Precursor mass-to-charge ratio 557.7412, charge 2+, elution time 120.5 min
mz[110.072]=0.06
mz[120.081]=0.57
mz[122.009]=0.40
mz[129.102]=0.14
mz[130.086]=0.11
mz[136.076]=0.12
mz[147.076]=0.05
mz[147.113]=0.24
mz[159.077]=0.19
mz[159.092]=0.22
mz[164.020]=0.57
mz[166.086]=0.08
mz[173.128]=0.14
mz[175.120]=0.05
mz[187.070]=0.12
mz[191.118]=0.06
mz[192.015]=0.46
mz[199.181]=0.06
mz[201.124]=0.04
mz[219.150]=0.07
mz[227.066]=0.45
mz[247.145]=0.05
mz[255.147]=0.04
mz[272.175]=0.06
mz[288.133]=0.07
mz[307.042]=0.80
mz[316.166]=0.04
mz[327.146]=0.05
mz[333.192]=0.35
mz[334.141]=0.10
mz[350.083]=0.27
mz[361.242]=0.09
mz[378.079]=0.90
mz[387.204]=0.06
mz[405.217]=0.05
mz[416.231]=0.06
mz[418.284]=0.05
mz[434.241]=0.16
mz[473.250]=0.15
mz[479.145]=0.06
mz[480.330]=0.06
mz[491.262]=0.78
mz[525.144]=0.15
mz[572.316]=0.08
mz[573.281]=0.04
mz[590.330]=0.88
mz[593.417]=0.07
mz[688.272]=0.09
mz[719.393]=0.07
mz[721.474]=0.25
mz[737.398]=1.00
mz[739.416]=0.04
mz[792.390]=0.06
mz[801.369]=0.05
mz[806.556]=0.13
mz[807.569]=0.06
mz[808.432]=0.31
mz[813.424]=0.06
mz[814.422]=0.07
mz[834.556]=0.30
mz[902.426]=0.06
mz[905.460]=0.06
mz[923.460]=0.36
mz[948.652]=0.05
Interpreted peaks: y1 at 147.11, y2 at 333.19, y3 at 434.24, y4 at 491.26, y5 at 590.33, y6 at 737.40, y7 at 808.43, y8 at 923.46, b1 at 192.02, b2 at 307.04, b3 at 378.08, b4 at 525.14, y1-H2O at 129.10, y1-NH3 at 130.09, y2-NH3 at 316.17, y3-H2O at 416.23, y4-H2O at 473.25, y5-H2O at 572.32, y6-H2O at 719.39, a1 at 164.02, a3 at 350.08, int(GT) at 159.08, int(DA) at 187.07, int(FV-CO) at 219.15, int(FV) at 247.15, int(TW) at 288.13, int(DAF) at 334.14, Imm-F at 120.08, Imm-W at 159.09
Hits:
- [Acetyl]-C[Methylthio]DAFVGTWK, probability 99%
Calculated mass: 1113.4623 Da
Intensity explained: 73%
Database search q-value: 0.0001
Organism: Rattus norvegicus

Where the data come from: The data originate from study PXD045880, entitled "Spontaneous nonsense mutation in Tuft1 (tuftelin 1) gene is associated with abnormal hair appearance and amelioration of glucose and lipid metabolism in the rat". Organism(s): Rattus norvegicus. Sample conditions: strain: BXH6 recombinant inbred; material: liver; genotype: wild type. The enzyme used for digestion was trypsin. Peptides were fragmented with HCD and the spectra were recorded on Orbitrap Exploris 480.